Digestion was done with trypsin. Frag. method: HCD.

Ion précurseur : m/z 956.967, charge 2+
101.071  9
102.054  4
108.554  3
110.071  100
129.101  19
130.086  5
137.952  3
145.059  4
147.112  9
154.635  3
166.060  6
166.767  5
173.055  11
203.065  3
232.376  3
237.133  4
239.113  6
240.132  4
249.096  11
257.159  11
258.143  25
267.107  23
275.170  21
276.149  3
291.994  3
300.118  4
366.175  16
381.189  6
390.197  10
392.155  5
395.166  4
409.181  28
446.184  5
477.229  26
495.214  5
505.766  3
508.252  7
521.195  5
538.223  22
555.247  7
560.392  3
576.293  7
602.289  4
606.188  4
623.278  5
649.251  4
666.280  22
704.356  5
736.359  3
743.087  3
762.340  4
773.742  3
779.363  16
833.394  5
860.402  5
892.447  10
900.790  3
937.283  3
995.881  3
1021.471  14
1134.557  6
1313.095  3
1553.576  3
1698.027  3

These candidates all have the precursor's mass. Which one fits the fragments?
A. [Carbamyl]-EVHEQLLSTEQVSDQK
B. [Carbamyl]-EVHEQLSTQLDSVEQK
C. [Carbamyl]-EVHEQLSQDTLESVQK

[Carbamyl]-EVHEQLLSTEQVSDQK (A). For the b and y ions, the match counts are 15 for A, 8 for B and 9 for C.

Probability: 0.99
Fragment assignments:
- y1 +K, 147.112
- y2 +Q, 275.170
- y3 +D, 390.197
- y4 +S, 477.229
- y5 +V, 576.293
- y6 +Q, 704.356
- y7 +E, 833.394
- y9 +ST, 1021.471
- y10 +L, 1134.557
- b1 +[Carbamyl]-E, 173.055
- b3 +VH, 409.181
- b4 +E, 538.223
- b5 +Q, 666.280
- b6 +L, 779.363
- b7 +L, 892.447
- y1-18, 129.101
- y1-17, 130.086
- y2-18, 257.159
- y2-17, 258.143
- b5-17, 649.251
- b6-17, 762.340
- a1, 145.059
- a3, 381.189
- internal SD, 203.065
- internal VH, 237.133
- internal HE-28, 239.113
- internal HE-18, 249.096
- internal HE, 267.107
- internal VHE, 366.175
- internal HEQ, 395.166
- internal STEQ, 446.184
- internal HEQL, 508.252
- immonium Q, 101.071
- immonium E, 102.054
- immonium H, 110.071